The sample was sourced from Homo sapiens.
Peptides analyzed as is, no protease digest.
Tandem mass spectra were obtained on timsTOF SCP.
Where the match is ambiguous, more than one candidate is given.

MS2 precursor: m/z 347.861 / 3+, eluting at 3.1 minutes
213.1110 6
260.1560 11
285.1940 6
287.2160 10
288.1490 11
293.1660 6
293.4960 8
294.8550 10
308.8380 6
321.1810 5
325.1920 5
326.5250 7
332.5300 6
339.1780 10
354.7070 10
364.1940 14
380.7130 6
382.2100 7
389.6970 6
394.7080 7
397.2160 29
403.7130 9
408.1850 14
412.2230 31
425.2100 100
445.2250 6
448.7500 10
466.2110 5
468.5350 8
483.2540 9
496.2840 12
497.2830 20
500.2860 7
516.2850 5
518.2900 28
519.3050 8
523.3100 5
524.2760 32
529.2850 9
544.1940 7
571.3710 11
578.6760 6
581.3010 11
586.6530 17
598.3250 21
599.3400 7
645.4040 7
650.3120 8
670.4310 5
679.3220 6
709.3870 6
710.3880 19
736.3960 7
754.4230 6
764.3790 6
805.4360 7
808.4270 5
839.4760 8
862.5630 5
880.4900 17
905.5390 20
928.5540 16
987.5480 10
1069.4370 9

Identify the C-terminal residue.
V, valine.

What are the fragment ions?
| m/z | ion |
|---|---|
| 518.2900 | y5 |
| 754.4230 | y7 +HV |
| 288.1490 | b2 +RM |
| 425.2100 | b3 +H |
| 213.1110 | b3²⁺ |
| 524.2760 | b4 +V |
| 581.3010 | b5 +G |
| 709.3870 | b6 +K |
| 412.2230 | b7²⁺ +N |
| 500.2860 | y5-H2O |
| 408.1850 | b3-NH3 |
| 805.4360 | b7-H2O |
| 403.7130 | b7-NH3²⁺ |
| 260.1560 | a2 |
| 397.2160 | a3 |
| 496.2840 | a4 |
| 285.1940 | internal VGK |

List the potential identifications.
1. RMHVGKNTV (0.99)

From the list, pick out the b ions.
b2, b3, b4, b5, b6 and b7.

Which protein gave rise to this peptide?
Intraflagellar transport protein 70B (IFT70B, Q8N4P2), residues 638 to 646 (shared; other genes: 1).

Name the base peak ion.
The peak at m/z 425.2100 comes from b3, that is, the first 3 residues (RMH), charge 1+.